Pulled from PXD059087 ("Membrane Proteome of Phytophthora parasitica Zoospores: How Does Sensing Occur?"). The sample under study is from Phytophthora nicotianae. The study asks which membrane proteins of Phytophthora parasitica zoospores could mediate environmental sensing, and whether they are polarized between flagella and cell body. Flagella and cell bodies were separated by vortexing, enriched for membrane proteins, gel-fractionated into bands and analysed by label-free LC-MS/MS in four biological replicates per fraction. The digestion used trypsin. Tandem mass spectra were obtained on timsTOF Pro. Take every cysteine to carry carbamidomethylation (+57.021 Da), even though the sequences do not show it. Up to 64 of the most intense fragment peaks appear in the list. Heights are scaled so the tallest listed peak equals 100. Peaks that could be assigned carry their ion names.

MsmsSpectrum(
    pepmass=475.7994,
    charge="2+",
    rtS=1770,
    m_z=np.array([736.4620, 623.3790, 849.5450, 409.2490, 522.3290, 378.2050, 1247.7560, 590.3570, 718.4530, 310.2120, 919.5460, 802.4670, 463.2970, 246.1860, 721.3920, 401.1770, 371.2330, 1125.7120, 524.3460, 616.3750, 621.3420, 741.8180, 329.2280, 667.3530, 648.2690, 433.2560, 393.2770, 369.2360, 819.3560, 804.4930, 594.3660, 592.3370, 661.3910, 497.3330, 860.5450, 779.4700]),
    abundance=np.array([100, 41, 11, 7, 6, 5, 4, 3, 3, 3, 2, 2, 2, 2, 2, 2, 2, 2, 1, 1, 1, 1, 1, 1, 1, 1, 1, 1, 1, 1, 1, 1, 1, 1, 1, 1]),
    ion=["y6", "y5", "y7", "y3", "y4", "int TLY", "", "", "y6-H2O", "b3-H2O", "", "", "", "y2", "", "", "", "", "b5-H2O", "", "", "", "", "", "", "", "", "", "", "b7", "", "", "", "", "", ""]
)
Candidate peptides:
1. TLITLYVK (very strong)
Chemical formula: C46H79N9O12 | Calculated mass: 949.5848 Da | Explained intensity: 82% | Bonds covered: 7 of 7 | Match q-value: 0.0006 | Residues whose order the peaks leave open: none